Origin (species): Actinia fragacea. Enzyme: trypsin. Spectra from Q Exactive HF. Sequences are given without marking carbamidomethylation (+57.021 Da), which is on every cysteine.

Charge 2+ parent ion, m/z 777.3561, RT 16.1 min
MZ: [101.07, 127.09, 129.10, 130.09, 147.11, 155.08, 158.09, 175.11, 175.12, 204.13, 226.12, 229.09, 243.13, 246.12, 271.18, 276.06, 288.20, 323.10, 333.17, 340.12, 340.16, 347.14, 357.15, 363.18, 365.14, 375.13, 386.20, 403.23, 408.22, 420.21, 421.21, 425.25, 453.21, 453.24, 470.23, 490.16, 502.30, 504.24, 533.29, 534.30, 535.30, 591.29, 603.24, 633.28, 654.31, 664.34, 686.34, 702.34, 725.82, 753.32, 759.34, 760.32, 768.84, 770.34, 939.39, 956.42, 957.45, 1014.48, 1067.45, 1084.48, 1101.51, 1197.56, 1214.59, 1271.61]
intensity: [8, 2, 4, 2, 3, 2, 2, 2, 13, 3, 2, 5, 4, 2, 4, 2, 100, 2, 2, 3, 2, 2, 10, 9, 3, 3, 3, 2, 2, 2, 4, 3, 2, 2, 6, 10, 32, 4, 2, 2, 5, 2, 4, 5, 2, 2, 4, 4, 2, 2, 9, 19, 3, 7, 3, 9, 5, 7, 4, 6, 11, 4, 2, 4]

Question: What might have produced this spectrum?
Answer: NNQLQWHENNEK (prob. 99%)

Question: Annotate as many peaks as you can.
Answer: 101.07 [immonium Q], 129.10 [y(1)-H2O], 130.09 [y(1)-NH3], 147.11 [y(1)], 229.09 [b(2)], 340.12 [b(3)-NH3], 357.15 [b(3)], 453.21 [b(4)-NH3], 470.23 [b(4)], 504.24 [y(4)], 633.28 [y(5)], 654.31 [y(10)-H2O++], 753.32 [y(6)-NH3], 768.84 [prec-NH3++], 770.34 [y(6)], 939.39 [y(7)-NH3], 956.42 [y(7)], 1067.45 [y(8)-NH3], 1084.48 [y(8)], 1197.56 [y(9)]

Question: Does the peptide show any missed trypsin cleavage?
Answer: No site was missed.

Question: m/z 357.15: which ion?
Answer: m/z 357.15: b(3), the first 3 residues (NNQ), charge 1+.

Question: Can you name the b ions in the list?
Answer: b2, b3 and b4.